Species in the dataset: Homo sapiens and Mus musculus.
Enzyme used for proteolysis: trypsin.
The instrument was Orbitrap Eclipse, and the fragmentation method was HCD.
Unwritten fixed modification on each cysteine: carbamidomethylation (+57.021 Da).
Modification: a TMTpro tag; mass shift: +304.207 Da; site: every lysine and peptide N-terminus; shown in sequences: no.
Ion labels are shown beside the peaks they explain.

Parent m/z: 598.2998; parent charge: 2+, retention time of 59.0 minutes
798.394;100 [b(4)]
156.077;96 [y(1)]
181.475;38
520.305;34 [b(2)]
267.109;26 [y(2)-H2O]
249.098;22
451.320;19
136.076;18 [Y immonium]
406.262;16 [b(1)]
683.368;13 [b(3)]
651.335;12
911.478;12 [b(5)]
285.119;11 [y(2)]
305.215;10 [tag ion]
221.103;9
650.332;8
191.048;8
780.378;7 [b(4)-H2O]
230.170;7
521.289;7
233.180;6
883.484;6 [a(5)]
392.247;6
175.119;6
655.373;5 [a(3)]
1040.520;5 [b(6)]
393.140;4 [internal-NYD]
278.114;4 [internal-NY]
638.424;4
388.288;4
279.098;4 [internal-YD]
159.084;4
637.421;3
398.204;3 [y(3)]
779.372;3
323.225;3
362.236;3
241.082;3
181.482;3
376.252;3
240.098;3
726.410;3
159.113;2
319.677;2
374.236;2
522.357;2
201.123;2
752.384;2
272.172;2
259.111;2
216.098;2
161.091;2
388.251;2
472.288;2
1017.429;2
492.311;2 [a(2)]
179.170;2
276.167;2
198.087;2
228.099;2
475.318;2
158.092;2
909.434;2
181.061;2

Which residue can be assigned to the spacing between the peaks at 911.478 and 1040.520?
Gap 129.042: glutamate (E), residue mass 129.043.

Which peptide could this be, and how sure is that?
TNYDIEH [0.98]

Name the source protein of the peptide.
Annexin A6 (Anxa6, P14824, Mus musculus), residues 570 to 576.

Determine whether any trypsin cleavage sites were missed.
It has none.

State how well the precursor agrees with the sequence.
The calculated value is m/z 598.2994, and the resulting error is +0.7 ppm.

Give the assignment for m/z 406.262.
m/z 406.262 = b(1); the first residue (T), charge 1+.